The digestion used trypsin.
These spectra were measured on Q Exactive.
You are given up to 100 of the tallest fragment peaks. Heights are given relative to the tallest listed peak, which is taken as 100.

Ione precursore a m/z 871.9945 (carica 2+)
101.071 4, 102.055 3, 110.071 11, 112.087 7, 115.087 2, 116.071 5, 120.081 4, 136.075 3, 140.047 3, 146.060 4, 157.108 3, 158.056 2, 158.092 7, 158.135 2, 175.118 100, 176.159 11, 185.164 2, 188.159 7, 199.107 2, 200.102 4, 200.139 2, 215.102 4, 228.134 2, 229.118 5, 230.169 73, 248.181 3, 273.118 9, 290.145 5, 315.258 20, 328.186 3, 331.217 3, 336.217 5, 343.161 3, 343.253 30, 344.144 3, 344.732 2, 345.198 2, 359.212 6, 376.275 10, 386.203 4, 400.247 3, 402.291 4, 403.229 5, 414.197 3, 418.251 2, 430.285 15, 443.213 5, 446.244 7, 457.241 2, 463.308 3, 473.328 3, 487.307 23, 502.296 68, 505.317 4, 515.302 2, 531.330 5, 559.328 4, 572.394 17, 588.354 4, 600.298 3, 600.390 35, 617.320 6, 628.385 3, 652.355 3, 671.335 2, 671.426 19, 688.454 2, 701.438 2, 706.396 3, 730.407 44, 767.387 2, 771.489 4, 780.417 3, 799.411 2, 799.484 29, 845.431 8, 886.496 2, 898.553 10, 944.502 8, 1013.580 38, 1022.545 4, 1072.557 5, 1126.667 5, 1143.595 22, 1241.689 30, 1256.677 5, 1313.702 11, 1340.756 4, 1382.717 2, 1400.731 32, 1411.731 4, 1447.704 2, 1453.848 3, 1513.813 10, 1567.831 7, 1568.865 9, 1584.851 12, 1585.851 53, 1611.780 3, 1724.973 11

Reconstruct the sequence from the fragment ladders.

The precursor is at m/z 871.9945, its charge is 2+, and its neutral mass is 1741.974 Da.

y ladder, starting at 19.018 for water plus a proton, read from the C-terminus:
y1 175.118: +156.100 = R
y2 290.145: +115.027 = D
y3 403.229: +113.084 = L/I
y4 502.296: +99.067 = V
y5 617.320: +115.024 = D
y6 730.407: +113.087 = L/I
y7 845.431: +115.024 = D
y8 944.502: +99.071 = V
y9 1072.557: +128.055 = Q
y10 1143.595: +71.038 = A
y11 1256.677: +113.082 = L/I
y12 1313.702: +57.025 = G
y13 1400.731: +87.029 = S
Difference between MH+ and the last y ion: 342.25 = L/I with the terminal +229.16

b ions in order from the N-terminus, measured from a proton (1.007):
b1 343.253: +342.246 = L/I with the terminal +229.16
b2 430.285: +87.032 = S
b3 487.307: +57.022 = G
b4 600.390: +113.083 = L/I
b5 671.426: +71.036 = A
b6 799.484: +128.058 = Q
b7 898.553: +99.069 = V
b8 1013.580: +115.027 = D
b9 1126.667: +113.087 = L/I
b10 1241.689: +115.022 = D
b11 1340.756: +99.067 = V
b12 1453.848: +113.092 = L/I
b13 1568.865: +115.017 = D
Gap from the last b ion to MH+ - H2O: 156.11 = R

Sequence matched: (+229.16)-LSGIAQVDIDVIDR (theoretical mass 1741.978 Da). The ladders do not distinguish L from I.

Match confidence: near certain
Assignments:
175.12,y1
230.17,tag ion
502.30,y4
730.41,y6
1013.58,b8
600.39,b4
1400.73,y13
343.25,b1
1241.69,b10
799.48,b6
487.31,b3
1143.60,y10
315.26,a1
671.43,b5
572.39,a4
430.29,b2
1313.70,y12
898.55,b7
1568.87,b13
273.12,y2-NH3
944.50,y8
845.43,y7
158.09,y1-NH3
112.09,imm. R-NH3
617.32,y5
229.12,int. DI
290.15,y2
1256.68,y11
1072.56,y9
1126.67,b9
403.23,y3
443.21,int. VDID
200.10,int. AQ
215.10,int. VD
771.49,a6
402.29,a2
1340.76,b11
101.07,imm. Q
386.20,y3-NH3
328.19,int. VDI
344.14,int. DID
600.30,y5-NH3
343.16,int. QVD
1453.85,b12
157.11,y1-H2O
414.20,int. AQVD
228.13,int. QV
1382.72,y13-H2O
200.14,int. QV-CO